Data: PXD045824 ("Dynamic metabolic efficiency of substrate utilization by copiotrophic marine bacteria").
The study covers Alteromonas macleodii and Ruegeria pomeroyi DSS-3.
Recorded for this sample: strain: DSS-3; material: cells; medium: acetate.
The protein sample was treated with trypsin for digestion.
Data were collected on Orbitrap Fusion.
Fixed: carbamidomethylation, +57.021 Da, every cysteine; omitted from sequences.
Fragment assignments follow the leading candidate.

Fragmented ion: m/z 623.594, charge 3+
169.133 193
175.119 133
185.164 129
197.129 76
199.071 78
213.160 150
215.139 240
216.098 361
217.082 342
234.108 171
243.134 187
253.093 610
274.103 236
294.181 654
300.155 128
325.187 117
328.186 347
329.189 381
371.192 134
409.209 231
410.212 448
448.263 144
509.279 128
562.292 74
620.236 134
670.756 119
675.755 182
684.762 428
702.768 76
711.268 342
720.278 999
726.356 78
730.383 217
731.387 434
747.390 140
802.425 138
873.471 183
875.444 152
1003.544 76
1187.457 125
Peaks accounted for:
  216.10 y2-H2O
  217.08 y2-NH3
  234.11 y2
  253.09 b2
  274.10 int(GSE)
  325.19 int(PVQ)
  620.24 b11 2+
  675.76 b12-H2O 2+
  684.76 b12 2+
  711.27 b13-H2O 2+
  720.28 b13 2+
Candidate: DHSECLTDHGSEAPVQS
Confidence: high, 90%
Modifications: only the fixed ones
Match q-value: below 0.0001
Organism: Ruegeria pomeroyi
Measured neutral mass: 1867.760 Da
Residues whose order the peaks leave open: D1-H2, S3-S11, P14-V15, Q16-S17